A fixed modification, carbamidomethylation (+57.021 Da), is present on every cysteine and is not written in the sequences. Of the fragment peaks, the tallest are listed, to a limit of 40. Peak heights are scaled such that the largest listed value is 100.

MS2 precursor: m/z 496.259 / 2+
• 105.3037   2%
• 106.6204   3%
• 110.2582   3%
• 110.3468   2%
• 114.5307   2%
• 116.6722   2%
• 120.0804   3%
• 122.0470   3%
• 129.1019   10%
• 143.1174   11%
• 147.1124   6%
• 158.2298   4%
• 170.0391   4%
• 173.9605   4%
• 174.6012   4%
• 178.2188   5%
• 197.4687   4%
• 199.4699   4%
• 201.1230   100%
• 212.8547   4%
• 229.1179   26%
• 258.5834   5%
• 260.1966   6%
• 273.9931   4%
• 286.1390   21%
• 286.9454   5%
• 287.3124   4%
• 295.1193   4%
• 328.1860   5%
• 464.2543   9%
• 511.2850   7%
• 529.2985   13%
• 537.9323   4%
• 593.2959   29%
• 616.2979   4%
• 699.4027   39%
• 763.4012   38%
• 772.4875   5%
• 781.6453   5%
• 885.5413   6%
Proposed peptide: DLGIEGM[Oxidation]LK (99%)
Modified residues: oxidation on M7; Theoretical neutral mass: 990.5056 Da; Intensity explained: 71%; Bonds covered: 6 of 8; Source protein: NADH-quinone oxidoreductase subunit A (nuoA, A5FKJ0); Location: 89-97; Species: Flavobacterium johnsoniae; Measured neutral mass: 990.503 Da
Assignments:
- y1-H2O, 129.10
- y1, 147.11
- a2, 201.12
- b2, 229.12
- y2, 260.20
- b3, 286.14
- y4, 464.25
- y5-CH4SO, 529.30
- y5, 593.30
- y7-CH4SO, 699.40
- y7, 763.40

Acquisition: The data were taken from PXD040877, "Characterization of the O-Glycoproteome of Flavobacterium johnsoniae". The sample derives from Flavobacterium johnsoniae UW101. Conditions of this sample: strain: UW101; extract: SDS-PAGE gel bands, trypsin digest. The digesting enzyme was trypsin. The instrument was Orbitrap Fusion Lumos.